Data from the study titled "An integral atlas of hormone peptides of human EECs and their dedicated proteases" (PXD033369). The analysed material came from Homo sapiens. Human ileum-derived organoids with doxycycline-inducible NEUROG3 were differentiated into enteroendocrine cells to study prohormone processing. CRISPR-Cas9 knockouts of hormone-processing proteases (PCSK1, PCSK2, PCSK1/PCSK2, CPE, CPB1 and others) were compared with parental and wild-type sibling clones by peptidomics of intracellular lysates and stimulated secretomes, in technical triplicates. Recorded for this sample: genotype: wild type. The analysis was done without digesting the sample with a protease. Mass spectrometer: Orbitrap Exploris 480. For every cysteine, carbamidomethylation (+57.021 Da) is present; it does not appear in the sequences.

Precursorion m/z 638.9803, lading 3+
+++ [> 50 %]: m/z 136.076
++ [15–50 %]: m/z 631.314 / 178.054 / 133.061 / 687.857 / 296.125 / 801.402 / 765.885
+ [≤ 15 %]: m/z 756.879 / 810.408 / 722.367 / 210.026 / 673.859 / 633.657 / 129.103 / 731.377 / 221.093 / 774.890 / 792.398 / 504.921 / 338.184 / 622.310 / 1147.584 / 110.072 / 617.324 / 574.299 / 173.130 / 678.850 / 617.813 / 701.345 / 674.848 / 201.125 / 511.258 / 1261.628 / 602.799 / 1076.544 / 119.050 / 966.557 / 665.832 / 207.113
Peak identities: y2 +GG = 133.061 | y3 +Y = 296.125 | b2 +SI = 201.125 | b3 +H = 338.184 | b10 = 1076.544 | b11 +A = 1147.584 | b11^2+ = 574.299 | b12^2+ +G = 602.799 | b13 +G = 1261.628 | b13^2+ = 631.314 | b14^2+ +L = 687.857 | b15^2+ +S = 731.377 | b16^2+ +S = 774.890 | b17^2+ +A = 810.408 | b13-H2O^2+ = 622.310 | b14-H2O^2+ = 678.850 | b15-H2O^2+ = 722.367 | b16-H2O^2+ = 765.885 | b17-H2O^2+ = 801.402 | a2 = 173.130 | GY internal = 221.093 | immonium H = 110.072 | immonium Y = 136.076
Proposed peptides:
#1 SIHTKTTSGYAGGLSSAYGG | 99%
Modifications: none | Calculated monoisotopic mass: 1913.9119 Da | Precursor mass error: +3.7 ppm | Intensity explained: 73% | Bond coverage: 11 of 19 | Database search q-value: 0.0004 | Species: Homo sapiens | Residues whose order the peaks leave open: S1-I2, T4-Y10